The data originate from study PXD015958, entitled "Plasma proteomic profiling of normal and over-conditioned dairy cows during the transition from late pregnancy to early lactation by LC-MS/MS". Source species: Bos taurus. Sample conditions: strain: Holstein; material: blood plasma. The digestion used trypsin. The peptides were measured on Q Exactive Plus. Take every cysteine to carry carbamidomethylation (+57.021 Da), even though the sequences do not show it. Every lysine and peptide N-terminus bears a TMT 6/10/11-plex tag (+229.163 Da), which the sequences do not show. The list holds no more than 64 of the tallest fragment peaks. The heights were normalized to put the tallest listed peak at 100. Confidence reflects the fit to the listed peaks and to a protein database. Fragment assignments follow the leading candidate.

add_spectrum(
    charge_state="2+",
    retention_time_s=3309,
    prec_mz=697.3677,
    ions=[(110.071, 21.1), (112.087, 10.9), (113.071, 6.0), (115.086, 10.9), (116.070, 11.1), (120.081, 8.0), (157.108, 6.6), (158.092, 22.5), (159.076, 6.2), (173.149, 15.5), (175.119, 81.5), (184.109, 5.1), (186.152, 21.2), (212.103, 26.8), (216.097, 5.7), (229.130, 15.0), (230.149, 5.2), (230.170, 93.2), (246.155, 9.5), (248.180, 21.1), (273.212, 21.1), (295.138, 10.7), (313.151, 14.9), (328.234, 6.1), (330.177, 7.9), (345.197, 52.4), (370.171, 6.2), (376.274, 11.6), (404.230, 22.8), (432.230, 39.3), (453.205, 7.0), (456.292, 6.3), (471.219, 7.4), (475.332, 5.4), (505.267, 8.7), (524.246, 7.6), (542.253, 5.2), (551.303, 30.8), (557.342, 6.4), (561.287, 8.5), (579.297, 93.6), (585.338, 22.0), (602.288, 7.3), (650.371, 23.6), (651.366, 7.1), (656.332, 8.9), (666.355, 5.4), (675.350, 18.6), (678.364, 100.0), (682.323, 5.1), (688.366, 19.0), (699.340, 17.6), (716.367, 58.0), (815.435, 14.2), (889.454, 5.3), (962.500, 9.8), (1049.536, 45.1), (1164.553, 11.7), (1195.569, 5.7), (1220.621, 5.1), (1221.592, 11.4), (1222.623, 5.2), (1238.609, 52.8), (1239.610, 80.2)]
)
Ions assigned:
175.119  y1 +R
246.155  y2 +A
505.267  y5 +TGT
716.367  y7 +PN
815.435  y8 +V
962.500  y9 +F
1049.536  y10 +S
345.197  b1 +D
432.230  b2 +S
579.297  b3 +F
678.364  b4 +V
889.454  b6 +PN
157.108  y1-H2O
158.092  y1-NH3
229.130  y2-NH3
330.177  y3-NH3
602.288  y6-NH3
699.340  y7-NH3
561.287  b3-H2O
551.303  a3
650.371  a4
688.366  prec-H2O++
159.076  int(TG)
184.109  int(PN-CO)
212.103  int(PN)
216.097  int(NT)
295.138  int(PNT-H2O)
313.151  int(PNT)
370.171  int(PNTG)
471.219  int(PNTGT)
542.253  int(PNTGTA)
112.087  imm R-NH3
120.081  imm F
230.170  intact tag
Match: DSFVPNTGTAR, very high, 99%
Formula: C57[13C]4H97N16[15N]O20
Intensity explained: 66%
From protein: Complement component 5 (C5, A0A0F6QMJ3)
Residues whose order the peaks leave open: P5-N6, T7-T9